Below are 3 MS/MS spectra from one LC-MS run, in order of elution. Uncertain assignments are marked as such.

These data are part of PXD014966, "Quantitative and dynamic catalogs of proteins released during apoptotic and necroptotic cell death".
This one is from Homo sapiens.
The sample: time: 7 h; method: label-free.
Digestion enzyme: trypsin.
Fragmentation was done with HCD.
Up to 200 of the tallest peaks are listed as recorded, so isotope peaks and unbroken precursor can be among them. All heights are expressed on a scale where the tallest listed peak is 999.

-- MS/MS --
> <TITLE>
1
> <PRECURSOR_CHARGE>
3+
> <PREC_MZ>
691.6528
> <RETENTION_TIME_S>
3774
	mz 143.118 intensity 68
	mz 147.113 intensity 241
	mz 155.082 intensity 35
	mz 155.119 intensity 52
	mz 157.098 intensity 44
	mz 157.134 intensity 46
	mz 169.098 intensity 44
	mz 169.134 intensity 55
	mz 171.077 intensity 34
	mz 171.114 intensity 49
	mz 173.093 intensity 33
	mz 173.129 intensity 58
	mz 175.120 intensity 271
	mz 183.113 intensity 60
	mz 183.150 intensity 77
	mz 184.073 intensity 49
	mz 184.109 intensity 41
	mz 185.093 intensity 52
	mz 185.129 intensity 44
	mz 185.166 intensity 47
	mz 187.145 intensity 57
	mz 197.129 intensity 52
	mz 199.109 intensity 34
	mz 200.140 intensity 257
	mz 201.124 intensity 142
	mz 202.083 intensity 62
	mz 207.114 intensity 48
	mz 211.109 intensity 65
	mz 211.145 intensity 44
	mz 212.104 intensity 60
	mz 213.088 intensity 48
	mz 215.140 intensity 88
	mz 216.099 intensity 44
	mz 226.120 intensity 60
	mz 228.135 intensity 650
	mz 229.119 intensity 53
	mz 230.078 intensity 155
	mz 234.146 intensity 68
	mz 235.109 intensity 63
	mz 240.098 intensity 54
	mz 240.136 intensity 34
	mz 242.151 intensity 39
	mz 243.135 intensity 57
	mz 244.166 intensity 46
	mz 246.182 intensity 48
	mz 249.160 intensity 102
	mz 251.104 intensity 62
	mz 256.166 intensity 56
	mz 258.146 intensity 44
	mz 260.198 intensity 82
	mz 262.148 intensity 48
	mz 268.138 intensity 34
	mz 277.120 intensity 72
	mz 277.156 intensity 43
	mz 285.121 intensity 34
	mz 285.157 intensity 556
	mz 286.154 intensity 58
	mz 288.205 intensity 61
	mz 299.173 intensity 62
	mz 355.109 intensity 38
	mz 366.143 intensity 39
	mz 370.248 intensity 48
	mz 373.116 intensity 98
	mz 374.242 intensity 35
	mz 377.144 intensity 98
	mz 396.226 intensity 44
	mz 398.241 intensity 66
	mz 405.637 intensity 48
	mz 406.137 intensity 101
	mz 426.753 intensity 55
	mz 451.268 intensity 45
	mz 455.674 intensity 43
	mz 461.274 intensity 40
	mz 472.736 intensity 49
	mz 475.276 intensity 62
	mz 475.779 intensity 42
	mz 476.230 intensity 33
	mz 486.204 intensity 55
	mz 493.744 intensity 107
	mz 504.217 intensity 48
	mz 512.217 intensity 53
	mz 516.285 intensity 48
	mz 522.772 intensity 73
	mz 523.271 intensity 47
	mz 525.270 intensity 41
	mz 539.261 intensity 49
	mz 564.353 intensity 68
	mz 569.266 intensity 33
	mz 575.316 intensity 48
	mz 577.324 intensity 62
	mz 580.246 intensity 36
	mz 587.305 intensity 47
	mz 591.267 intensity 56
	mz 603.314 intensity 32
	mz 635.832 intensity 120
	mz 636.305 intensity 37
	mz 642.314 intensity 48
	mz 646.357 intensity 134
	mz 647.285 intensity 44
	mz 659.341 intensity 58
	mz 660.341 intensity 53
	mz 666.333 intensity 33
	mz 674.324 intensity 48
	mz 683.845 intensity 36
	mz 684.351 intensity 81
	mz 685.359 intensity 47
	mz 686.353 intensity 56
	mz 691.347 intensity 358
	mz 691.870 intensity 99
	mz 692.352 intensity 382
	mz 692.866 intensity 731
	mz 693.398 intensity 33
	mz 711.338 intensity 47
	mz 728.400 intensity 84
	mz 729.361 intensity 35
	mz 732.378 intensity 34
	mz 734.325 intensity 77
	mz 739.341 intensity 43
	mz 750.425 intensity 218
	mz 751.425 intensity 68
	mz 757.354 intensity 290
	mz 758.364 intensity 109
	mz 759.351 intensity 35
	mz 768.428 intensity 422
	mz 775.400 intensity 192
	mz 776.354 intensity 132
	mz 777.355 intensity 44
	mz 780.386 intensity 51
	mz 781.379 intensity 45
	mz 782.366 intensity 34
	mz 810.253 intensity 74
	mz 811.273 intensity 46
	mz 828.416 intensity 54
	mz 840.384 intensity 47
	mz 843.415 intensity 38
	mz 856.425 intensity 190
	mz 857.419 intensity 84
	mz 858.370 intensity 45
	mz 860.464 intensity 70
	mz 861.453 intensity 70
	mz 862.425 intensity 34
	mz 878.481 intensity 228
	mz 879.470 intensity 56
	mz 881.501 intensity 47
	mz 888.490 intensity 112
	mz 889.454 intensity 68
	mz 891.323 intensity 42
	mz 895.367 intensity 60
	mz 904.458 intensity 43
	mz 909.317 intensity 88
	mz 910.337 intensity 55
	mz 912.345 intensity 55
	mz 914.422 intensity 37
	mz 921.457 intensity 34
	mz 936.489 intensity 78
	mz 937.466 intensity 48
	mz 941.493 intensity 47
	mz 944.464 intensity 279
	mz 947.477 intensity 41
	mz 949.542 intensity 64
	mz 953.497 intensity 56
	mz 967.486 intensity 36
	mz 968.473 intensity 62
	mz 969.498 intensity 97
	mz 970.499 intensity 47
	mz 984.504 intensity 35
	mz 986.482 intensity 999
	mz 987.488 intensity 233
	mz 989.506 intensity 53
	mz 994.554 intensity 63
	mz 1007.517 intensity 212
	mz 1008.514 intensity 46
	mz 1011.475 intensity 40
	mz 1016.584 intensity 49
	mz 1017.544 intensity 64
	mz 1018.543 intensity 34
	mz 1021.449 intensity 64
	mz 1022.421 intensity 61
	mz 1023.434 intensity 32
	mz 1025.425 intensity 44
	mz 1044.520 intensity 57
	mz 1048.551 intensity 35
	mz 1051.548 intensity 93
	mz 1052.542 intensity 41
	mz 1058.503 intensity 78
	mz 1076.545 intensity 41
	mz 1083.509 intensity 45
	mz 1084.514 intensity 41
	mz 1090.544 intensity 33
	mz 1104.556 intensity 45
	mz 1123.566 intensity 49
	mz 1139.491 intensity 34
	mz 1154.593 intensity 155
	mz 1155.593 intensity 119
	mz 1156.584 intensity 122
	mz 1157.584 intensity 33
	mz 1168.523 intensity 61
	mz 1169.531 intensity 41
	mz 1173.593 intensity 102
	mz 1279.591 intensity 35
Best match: ERVEAGDVIYIEANSGAVK with an iron(III) ion in place of three protons (+52.911 Da) (unlocalised) (uncertain, 40%)
Precursor neutral mass: 2071.937 Da
Peaks accounted for: 147.11 -> y1; 775.40 -> y8; 646.36 -> y7; 888.49 -> y9; 1051.55 -> y10; 909.32 -> b8; 810.25 -> b7; 1022.42 -> b9; 286.15 -> b2; 575.32 -> y6; 246.18 -> y2; 405.64 -> b7^2+; 642.31 -> b6; 891.32 -> b8-H2O; 184.11 -> b3-H2O^2+; 461.27 -> y5; 374.24 -> y4; 268.14 -> b2-H2O

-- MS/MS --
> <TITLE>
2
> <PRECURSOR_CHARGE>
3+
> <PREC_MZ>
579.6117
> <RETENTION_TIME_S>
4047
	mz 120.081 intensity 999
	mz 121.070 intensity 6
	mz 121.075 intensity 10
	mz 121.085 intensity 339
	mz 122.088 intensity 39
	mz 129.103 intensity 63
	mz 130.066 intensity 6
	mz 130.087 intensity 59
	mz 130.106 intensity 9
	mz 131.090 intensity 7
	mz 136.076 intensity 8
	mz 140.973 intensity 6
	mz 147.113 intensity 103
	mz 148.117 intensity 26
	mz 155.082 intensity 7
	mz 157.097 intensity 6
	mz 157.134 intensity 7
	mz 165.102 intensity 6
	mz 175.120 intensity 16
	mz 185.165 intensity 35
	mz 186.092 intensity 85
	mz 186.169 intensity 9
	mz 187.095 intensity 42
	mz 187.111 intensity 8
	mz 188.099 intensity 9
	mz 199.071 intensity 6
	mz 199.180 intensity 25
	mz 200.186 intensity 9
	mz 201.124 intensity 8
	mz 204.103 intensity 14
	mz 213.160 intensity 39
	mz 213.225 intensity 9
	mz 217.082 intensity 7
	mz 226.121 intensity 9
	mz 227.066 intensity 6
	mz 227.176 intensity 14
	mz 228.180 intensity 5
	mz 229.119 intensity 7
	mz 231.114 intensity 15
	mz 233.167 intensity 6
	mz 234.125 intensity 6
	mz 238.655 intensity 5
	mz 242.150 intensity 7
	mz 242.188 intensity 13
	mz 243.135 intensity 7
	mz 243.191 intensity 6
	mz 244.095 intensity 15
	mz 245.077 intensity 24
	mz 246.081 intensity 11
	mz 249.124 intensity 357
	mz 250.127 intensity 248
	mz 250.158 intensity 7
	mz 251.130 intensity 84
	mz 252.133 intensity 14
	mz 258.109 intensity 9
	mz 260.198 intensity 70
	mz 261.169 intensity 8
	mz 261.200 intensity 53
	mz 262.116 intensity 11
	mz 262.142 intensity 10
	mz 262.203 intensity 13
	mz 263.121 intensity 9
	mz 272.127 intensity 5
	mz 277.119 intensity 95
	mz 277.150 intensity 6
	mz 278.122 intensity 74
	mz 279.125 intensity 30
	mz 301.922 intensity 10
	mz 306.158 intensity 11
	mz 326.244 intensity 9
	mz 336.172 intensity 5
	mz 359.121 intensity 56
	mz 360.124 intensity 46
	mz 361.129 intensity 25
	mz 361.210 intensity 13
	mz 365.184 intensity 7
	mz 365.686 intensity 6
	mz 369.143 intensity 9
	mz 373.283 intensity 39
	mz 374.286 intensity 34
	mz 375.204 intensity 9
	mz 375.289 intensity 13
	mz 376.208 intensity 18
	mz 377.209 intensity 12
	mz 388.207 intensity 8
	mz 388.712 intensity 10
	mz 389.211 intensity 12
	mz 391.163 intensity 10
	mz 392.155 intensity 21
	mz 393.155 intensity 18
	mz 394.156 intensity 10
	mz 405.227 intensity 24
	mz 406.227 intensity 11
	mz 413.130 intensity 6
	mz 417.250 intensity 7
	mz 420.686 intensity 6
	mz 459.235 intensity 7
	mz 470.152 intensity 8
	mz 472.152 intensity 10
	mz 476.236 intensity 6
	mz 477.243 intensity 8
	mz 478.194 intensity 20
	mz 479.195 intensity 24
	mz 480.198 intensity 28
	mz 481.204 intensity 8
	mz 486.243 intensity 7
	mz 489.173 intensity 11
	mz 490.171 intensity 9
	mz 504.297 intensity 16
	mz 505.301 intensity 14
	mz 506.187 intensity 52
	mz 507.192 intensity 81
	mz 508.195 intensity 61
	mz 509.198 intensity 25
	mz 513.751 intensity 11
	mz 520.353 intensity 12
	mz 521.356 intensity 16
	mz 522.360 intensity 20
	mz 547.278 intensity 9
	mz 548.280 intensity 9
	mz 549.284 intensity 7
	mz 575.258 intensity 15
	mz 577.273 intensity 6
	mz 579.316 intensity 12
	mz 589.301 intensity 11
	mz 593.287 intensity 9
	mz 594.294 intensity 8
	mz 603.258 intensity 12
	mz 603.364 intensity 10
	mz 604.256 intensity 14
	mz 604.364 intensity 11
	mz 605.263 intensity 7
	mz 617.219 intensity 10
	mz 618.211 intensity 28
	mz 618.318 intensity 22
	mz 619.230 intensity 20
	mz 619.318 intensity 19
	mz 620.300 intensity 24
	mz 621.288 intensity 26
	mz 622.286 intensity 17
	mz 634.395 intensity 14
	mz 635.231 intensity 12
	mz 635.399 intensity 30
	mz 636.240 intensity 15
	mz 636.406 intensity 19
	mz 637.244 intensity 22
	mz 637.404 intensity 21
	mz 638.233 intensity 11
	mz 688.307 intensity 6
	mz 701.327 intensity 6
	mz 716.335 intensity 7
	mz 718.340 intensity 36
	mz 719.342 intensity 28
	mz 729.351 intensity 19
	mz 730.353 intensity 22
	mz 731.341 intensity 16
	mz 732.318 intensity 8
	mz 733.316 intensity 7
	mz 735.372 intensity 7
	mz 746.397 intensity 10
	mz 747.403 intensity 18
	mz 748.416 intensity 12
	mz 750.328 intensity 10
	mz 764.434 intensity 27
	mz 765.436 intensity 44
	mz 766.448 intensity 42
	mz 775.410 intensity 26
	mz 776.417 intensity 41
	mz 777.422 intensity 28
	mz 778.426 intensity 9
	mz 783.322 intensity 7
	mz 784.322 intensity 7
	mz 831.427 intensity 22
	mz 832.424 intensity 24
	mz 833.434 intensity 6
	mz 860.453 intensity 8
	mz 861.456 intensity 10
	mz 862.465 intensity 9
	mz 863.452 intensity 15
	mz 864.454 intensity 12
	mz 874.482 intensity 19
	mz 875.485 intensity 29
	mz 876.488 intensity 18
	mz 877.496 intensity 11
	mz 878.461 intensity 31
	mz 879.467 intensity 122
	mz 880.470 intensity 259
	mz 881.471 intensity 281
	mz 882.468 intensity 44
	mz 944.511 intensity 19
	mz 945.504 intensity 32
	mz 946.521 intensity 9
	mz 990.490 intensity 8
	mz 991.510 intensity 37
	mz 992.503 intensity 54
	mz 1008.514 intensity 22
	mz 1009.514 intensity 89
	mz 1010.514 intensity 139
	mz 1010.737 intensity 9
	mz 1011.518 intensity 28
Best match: unidentified
Precursor neutral mass: 1735.813 Da

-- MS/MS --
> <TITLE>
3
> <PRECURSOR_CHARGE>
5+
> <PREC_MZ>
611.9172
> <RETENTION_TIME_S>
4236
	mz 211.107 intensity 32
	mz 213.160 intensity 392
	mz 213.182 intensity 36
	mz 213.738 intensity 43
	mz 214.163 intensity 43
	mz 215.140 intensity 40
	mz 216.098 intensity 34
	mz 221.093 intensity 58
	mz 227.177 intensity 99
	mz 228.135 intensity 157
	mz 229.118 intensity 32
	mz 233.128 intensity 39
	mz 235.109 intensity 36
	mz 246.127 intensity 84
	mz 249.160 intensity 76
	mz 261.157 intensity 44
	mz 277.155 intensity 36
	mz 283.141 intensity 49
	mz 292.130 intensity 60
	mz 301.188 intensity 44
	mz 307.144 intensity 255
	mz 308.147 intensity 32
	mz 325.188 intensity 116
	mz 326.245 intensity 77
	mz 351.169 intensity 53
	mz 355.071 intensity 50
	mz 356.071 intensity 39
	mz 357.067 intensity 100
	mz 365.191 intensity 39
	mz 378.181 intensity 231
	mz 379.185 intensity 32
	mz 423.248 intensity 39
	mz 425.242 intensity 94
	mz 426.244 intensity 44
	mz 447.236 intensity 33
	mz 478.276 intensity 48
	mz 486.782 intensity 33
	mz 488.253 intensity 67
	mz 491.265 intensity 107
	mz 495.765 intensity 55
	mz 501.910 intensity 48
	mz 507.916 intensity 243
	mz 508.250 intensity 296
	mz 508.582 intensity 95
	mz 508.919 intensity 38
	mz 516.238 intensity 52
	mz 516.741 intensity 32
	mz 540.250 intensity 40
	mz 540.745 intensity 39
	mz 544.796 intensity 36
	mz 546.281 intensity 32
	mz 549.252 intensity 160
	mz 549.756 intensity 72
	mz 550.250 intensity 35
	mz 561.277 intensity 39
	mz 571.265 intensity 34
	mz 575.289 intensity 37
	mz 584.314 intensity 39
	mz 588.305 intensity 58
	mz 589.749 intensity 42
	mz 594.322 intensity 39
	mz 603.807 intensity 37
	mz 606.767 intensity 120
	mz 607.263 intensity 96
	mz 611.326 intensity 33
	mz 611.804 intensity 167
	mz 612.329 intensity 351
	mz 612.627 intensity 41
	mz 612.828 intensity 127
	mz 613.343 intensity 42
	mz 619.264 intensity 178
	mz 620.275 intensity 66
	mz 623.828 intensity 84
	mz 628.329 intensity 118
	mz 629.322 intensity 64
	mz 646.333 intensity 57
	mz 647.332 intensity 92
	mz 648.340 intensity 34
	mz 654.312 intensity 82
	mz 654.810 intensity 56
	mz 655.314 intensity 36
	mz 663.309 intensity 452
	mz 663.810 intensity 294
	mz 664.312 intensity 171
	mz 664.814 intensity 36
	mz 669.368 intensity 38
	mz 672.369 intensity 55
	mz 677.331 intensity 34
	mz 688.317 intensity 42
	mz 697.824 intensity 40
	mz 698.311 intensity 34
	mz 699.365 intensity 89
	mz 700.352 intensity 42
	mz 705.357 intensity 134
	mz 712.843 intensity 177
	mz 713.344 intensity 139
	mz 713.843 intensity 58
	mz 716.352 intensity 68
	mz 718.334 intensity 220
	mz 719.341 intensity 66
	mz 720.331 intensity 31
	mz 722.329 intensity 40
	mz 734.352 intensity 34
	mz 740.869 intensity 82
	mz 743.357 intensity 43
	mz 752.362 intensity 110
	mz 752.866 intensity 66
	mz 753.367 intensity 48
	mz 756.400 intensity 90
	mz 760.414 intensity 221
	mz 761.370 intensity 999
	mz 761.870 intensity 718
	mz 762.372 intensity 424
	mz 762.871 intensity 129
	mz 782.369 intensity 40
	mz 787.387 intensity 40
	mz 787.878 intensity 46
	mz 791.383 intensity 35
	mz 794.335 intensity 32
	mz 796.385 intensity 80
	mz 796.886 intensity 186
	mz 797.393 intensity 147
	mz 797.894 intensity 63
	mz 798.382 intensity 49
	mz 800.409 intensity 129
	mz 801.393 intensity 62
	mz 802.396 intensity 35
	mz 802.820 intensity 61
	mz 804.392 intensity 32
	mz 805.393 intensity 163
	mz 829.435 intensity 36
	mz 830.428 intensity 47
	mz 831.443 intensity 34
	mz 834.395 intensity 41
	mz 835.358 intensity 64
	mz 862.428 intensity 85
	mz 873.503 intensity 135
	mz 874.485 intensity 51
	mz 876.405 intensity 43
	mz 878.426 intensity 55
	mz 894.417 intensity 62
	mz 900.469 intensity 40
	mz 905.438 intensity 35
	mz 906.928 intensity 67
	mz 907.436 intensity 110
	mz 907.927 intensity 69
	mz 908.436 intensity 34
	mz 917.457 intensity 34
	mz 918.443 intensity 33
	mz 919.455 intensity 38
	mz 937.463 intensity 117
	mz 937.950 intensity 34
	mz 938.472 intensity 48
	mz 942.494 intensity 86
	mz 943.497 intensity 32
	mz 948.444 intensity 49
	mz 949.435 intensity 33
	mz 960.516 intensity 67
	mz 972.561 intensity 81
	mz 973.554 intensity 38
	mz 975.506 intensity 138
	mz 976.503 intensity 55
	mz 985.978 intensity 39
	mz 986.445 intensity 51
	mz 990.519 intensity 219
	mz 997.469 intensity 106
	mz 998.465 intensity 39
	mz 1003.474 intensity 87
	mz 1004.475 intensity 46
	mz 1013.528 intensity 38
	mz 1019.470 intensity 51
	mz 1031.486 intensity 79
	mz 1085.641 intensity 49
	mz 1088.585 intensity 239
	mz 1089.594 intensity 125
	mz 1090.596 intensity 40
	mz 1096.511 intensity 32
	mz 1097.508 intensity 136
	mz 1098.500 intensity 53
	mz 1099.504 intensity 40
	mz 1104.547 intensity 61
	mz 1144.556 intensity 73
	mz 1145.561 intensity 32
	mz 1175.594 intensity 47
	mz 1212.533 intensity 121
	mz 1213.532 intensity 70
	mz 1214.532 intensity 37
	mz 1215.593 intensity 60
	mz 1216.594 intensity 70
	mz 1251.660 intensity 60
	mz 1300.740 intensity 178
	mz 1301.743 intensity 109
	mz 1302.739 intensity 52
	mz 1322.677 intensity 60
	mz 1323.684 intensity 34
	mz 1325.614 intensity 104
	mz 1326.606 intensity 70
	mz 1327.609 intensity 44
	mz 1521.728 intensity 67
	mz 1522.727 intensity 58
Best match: QPPPPAHRGPADSLSTAAGAAELSAEGAGKSR with an M+1 precursor (uncertain, 60%)
Precursor neutral mass: 3054.550 Da (M+1 peak)
Peaks accounted for: 796.89 -> b16-NH3^2+; 805.39 -> b16^2+; 797.39 -> b16-NH3^2+ isotope; 975.51 -> y10; 862.43 -> y9; 623.83 -> y13^2+; 796.39 -> b16-H2O^2+; 1031.49 -> b22-H2O^2+; 488.25 -> y10^2+; 797.89 -> b16-NH3^2+ 2nd isotope; 1104.55 -> y11; 588.31 -> b6; 976.50 -> y10 isotope; 1175.59 -> y12; 917.46 -> y20^2+